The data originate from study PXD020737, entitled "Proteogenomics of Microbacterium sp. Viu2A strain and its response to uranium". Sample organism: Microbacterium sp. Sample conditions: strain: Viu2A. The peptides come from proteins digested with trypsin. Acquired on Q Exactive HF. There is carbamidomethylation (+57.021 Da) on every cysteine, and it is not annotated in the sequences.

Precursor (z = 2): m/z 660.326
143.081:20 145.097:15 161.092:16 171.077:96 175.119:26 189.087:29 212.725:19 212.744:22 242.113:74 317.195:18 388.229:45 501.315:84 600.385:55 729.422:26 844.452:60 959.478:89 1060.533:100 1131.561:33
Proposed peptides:
#1 STATDDEVLAAAR - secure
Molecular formula: C53H90N16O23; Calculated monoisotopic mass: 1318.6365 Da; Intensity explained: 93%; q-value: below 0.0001; Residues the ladder does not order: S1-T2
Fragment annotation: 143.081 internal-AA; 161.092 a2; 171.077 b2-18; 175.119 y1; 189.087 b2; 242.113 b3-18; 317.195 y3; 388.229 y4; 501.315 y5; 600.385 y6; 729.422 y7; 844.452 y8; 959.478 y9; 1060.533 y10; 1131.561 y11